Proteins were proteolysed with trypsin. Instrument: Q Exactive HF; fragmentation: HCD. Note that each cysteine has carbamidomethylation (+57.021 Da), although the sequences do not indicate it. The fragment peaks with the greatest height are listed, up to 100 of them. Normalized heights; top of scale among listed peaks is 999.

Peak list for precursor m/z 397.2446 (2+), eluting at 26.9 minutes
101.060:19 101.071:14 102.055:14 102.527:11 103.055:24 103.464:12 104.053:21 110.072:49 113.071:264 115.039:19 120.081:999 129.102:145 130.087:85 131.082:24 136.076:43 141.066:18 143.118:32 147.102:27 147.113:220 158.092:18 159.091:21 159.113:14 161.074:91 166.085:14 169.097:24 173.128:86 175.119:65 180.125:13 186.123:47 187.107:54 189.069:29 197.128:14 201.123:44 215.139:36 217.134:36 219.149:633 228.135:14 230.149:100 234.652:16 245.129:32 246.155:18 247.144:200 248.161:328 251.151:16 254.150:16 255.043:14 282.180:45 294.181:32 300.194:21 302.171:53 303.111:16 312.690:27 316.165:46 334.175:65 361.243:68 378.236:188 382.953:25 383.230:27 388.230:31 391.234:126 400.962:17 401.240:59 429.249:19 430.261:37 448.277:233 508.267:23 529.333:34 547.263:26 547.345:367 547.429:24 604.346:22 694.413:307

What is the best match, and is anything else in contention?
VFVSLTK
Probability: 0.99
Lower-ranked matches: n/a

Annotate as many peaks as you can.
120.081: imm. F; 129.102: y(1)-H2O; 130.087: y(1)-NH3; 147.113: y(1); 159.113: VS-CO internal; 169.097: VS-H2O internal; 173.128: SL-CO internal; 187.107: VS internal; 197.128: LT-H2O internal; 201.123: SL internal; 215.139: LT internal; 219.149: a(2); 230.149: y(2)-H2O; 247.144: b(2); 248.161: y(2); 282.180: VSL-H2O internal; 300.194: VSL internal; 302.171: SLT internal; 316.165: FVS-H2O internal; 334.175: FVS internal; 361.243: y(3); 401.240: VSLT internal; 430.261: y(4)-H2O; 448.277: y(4); 529.333: y(5)-H2O; 547.345: y(5); 694.413: y(6)